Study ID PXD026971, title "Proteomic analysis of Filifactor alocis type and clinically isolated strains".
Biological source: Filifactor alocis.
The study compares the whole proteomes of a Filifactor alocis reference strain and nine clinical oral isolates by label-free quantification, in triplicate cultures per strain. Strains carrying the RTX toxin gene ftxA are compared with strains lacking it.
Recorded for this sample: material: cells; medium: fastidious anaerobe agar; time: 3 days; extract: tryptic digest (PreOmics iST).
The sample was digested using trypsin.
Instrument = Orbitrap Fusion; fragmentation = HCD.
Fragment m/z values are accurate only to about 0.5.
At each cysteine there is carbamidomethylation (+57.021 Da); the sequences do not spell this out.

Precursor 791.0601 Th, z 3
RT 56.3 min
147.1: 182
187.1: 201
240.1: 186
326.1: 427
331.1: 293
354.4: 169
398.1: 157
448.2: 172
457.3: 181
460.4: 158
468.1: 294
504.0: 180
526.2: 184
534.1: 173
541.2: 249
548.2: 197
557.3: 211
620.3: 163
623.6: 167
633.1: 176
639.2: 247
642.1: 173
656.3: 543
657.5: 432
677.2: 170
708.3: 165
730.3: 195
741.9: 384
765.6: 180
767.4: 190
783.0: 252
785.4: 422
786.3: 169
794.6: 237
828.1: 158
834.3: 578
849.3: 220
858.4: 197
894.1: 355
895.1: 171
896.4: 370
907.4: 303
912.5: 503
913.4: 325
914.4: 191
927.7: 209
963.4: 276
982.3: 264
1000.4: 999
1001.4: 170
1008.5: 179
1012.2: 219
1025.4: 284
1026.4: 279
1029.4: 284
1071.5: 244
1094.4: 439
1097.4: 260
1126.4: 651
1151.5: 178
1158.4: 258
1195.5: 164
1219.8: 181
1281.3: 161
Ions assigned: y1 +K 147.1 | y3 +AL 331.1 | y6 +PVE 656.3 | y7 +E 785.4 | y8 +Q 913.4 | y9 +S 1000.4 | y10 +A 1071.5 | y11 +S 1158.4 | y21^2 1094.4 | b6 639.2 | b9 +GDT 912.5 | b10 +L 1025.4 | b11^2 +S 557.3 | y7-H2O 767.4 | y8-NH3 896.4 | b12-H2O 1195.5 | b17-H2O^2 849.3 | y14^2 or b15^2 730.3 | y7 isotope 786.3 | y8 isotope 914.4 | y9 isotope 1001.4
First choice: LADTHTGDTLSTSASQEPVEALK
Assignment confidence: near certain, 99%
Modified residues: none | Elemental formula: C99H163N27O40 | Precursor error: +1.4 ppm | Taxon: Filifactor alocis | Observed mass: 2370.158 Da